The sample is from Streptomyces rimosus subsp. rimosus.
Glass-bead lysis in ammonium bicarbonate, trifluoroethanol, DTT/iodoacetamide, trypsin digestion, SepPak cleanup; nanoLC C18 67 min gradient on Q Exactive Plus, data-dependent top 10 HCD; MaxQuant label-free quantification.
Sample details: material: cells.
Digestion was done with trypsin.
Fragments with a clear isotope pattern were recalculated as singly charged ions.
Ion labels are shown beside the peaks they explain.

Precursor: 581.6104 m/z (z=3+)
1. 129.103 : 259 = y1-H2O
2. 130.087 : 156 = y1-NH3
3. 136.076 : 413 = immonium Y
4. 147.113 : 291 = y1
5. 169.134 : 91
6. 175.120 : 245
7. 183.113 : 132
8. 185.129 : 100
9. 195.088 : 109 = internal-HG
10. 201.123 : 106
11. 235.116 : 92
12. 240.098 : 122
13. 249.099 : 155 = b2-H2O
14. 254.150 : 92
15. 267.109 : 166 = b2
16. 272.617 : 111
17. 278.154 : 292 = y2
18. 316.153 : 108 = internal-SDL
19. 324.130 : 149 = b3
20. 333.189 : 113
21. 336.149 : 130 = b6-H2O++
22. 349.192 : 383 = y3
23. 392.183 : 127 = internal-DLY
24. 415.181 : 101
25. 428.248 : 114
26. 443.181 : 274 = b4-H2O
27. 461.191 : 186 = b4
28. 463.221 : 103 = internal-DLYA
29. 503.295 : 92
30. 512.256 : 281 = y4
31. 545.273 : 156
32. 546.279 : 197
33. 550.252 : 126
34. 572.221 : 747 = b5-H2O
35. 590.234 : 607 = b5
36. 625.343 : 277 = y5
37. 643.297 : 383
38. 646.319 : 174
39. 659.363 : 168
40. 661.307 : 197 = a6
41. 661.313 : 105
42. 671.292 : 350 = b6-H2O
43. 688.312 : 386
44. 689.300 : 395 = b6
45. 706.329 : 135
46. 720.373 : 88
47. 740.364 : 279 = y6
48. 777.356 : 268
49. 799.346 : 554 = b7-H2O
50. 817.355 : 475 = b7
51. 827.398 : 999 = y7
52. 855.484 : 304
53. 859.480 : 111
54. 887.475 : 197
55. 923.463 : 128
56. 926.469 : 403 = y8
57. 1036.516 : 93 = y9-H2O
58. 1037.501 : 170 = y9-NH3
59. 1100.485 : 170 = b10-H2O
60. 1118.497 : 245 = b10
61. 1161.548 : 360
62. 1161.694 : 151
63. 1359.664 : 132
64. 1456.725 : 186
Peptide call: EHGHEVQVSDLYAMK
Certainty: 99%
Other candidates: none
Precursor error: +0.0 ppm; Share of listed intensity explained: 64%; Backbone bonds with an ion: 13 of 14; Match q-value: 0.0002; Source protein: Glutathione-regulated potassium-efflux system ancillary protein KefF (kefF, A0ABY3Z1J0); Precursor neutral mass: 1741.809 Da; Order not fixed by the main ion series: E1-H2